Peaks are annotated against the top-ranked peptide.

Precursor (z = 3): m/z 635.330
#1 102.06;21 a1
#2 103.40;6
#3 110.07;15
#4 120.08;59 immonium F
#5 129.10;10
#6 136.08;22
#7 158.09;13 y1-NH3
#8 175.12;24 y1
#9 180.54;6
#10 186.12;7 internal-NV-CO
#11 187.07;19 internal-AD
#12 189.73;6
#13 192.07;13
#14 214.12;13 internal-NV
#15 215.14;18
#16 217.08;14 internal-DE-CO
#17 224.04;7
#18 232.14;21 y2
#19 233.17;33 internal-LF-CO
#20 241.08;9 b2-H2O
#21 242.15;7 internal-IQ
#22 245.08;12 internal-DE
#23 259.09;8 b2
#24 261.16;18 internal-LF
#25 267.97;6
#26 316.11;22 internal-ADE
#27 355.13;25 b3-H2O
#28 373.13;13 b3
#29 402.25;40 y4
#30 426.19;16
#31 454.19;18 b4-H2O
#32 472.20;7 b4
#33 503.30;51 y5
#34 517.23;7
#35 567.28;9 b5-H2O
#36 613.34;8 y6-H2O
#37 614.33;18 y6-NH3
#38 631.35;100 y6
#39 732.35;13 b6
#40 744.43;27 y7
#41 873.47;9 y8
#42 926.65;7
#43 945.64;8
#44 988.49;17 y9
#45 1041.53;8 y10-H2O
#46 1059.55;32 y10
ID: EENVLFIADEIQTGLGR, 99%
Modified residues: none
Bonds covered: 13 of 16
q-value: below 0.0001
Protein match: Ornithine aminotransferase (rocD, P38021)
Taxon: Bacillus subtilis
Order taken from the database: L5-F6, G14-L15

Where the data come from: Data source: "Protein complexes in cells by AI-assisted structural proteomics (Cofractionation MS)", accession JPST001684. Organism(s): Bacillus subtilis subsp. subtilis str. 168. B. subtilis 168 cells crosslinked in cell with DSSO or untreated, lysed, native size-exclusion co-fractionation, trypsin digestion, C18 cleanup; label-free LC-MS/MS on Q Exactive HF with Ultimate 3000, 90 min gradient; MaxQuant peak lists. Recorded for this sample: strain: 168. Digestion protease: trypsin.